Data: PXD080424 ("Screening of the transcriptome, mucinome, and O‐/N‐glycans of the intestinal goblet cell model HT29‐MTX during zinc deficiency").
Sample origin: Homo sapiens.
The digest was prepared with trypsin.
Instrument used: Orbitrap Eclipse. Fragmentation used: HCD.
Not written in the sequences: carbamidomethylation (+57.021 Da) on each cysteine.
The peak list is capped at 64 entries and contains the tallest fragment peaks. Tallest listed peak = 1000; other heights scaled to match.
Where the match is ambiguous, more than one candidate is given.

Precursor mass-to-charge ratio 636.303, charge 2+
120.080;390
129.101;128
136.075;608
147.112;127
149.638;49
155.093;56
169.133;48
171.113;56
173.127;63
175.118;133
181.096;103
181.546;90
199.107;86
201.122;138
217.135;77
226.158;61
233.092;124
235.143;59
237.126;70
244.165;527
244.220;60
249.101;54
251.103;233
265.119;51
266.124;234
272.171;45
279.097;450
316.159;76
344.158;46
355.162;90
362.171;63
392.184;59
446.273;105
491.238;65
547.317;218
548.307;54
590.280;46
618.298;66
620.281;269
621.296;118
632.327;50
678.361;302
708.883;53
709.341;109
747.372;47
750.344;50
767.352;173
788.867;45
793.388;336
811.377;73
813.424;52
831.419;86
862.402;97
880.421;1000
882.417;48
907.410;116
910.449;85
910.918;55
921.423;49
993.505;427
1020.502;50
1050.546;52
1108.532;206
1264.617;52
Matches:
  YDISDMTSIAR | 99%
Chemical formula: C53H86N14O20S | Share of listed intensity explained: 49% | Protein: Beta-1,3-galactosyl-O-glycosyl-glycoprotein beta-1,6-N-acetylglucosaminyltransferase 3 (GCNT3, O95395) | Observed mass: 1270.591 Da
Peak identities: y1 at 175.118, y4 at 446.273, y5 at 547.317, y6 at 678.361, y7 at 793.388, y8 at 880.421, y9 at 993.505, y10 at 1108.532, b2 at 279.097, b3 at 392.184, y8-18 at 862.402, a2 at 251.103, int(IS-28) at 173.127, int(IS) at 201.122, Y immonium at 136.075